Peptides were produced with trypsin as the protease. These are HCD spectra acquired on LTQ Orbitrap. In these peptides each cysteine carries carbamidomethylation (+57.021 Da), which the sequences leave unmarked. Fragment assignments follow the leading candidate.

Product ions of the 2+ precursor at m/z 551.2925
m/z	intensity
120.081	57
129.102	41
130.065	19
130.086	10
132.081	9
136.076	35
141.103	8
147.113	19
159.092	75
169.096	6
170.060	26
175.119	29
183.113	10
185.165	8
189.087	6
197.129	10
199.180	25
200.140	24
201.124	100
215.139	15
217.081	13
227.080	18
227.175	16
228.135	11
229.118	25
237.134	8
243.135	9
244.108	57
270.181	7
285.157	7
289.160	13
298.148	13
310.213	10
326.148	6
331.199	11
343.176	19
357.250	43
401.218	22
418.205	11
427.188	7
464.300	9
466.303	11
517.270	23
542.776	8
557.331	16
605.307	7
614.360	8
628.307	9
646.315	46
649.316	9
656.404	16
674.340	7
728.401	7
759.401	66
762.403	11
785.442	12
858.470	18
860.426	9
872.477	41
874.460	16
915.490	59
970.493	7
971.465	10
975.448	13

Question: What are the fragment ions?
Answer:
175.119  y1
289.160  y2
418.205  y3
517.270  y4
646.315  y5
759.401  y6
858.470  y7
915.490  y8
244.108  b2
343.176  b3
628.307  y5-H2O
542.776  precursor-NH3²⁺
270.181  int. GVI
159.092  imm. W

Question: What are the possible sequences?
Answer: WGVIEVENR [99%]